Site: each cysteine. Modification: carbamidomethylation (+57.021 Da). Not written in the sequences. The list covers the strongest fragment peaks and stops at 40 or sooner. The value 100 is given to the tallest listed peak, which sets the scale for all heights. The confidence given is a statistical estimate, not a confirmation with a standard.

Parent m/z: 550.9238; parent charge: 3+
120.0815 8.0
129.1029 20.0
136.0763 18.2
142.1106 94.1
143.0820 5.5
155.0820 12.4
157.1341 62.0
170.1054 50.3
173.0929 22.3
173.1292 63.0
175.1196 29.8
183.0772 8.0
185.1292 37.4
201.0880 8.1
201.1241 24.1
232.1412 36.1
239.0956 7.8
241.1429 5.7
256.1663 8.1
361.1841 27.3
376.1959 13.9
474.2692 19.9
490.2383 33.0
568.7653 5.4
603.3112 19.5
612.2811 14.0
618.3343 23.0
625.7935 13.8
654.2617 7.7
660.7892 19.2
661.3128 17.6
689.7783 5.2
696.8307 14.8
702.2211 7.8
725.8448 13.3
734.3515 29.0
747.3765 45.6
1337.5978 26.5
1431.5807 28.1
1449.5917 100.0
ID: EALNSCNKMEIEGR [0.99]
Theoretical neutral mass: 1649.7501 Da | Mass error: -0.3 ppm | Explained intensity: 28% | Backbone bonds with an ion: 10 of 13 | Precursor neutral mass: 1649.750 Da | Stretches of unproven order: E1-A2, C6-K8
Peak identities:
120.0815 8.0 <none>
129.1029 20.0 <none>
136.0763 18.2 <none>
142.1106 94.1 <none>
143.0820 5.5 <none>
155.0820 12.4 <none>
157.1341 62.0 <none>
170.1054 50.3 <none>
173.0929 22.3 <a2>
173.1292 63.0 <none>
175.1196 29.8 <y1>
183.0772 8.0 <b2-H2O>
185.1292 37.4 <none>
201.0880 8.1 <b2>
201.1241 24.1 <none>
232.1412 36.1 <y2>
239.0956 7.8 <none>
241.1429 5.7 <none>
256.1663 8.1 <none>
361.1841 27.3 <y3>
376.1959 13.9 <none>
474.2692 19.9 <y4>
490.2383 33.0 <none>
568.7653 5.4 <y9 2+>
603.3112 19.5 <y5>
612.2811 14.0 <y10 2+>
618.3343 23.0 <none>
625.7935 13.8 <none>
654.2617 7.7 <none>
660.7892 19.2 <y11-NH3 2+>
661.3128 17.6 <none>
689.7783 5.2 <none>
696.8307 14.8 <none>
702.2211 7.8 <none>
725.8448 13.3 <y12 2+>
734.3515 29.0 <y6>
747.3765 45.6 <none>
1337.5978 26.5 <y11>
1431.5807 28.1 <none>
1449.5917 100.0 <none>

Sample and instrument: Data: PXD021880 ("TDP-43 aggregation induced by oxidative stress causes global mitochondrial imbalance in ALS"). Derived from Mus musculus. The sample was digested using trypsin. Instrument: Q Exactive HF. The software merged each recognised isotope cluster into one peak at charge 1.